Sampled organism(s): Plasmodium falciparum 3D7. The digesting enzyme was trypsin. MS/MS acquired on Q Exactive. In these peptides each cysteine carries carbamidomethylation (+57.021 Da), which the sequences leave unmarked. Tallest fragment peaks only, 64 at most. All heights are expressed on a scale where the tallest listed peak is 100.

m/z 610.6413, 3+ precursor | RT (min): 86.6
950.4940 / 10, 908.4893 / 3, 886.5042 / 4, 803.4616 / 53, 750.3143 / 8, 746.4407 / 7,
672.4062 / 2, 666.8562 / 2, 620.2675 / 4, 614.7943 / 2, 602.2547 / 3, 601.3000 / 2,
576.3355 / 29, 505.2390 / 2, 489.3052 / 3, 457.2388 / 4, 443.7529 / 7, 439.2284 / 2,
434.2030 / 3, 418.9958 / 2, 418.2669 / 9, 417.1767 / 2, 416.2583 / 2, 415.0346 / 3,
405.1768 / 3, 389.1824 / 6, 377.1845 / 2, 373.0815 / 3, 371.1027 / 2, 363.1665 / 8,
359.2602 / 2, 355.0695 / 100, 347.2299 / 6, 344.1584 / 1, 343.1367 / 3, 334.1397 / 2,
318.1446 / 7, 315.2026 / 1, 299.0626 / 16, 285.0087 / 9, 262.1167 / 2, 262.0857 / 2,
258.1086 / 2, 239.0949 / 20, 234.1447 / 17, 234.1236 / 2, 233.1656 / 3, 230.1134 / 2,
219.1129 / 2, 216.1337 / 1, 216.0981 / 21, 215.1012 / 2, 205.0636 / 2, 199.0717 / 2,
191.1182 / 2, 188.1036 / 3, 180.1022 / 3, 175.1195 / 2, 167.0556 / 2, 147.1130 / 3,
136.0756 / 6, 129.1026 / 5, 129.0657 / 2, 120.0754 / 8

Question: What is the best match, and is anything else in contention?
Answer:
1) TNFAADFLM(ox)GGISAAISK	confident, 99%

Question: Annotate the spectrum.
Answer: y1-H2O at 129.1026 | y1 at 147.1130 | a2 at 188.1036 | int(FA-CO) at 191.1182 | b2-NH3 at 199.0717 | int(M(ox)G) at 205.0636 | b2 at 216.0981 | y2-H2O at 216.1337 | int(FA) at 219.1129 | int(SAA) at 230.1134 | int(NF-CO) at 234.1236 | y2 at 234.1447 | int(AAD) at 258.1086 | int(M(ox)GG) at 262.0857 | int(NF) at 262.1167 | int(ADF) at 334.1397 | y3 at 347.2299 | b3 at 363.1665 | int(FAAD) at 405.1768 | b4-NH3 at 417.1767 | y4 at 418.2669 | b4 at 434.2030 | y5 at 489.3052 | b5 at 505.2390 | y6 at 576.3355 | b6-H2O at 602.2547 | b6 at 620.2675 | y8 at 746.4407 | b7-NH3 at 750.3143 | y9 at 803.4616 | y10-CH4SO at 886.5042 | y10 at 950.4940

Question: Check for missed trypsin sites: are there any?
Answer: Zero missed sites.

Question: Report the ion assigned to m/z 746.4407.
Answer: The peak at m/z 746.4407 is y8: the last 8 residues (GISAAISK), charge 1+.

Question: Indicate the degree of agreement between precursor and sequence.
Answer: The m/z should be 610.6416 in theory, so the error is -0.5 ppm.

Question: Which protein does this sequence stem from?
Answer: ADP/ATP translocase (PF3D7_1037300, Q8IJ34), residues 7 to 24.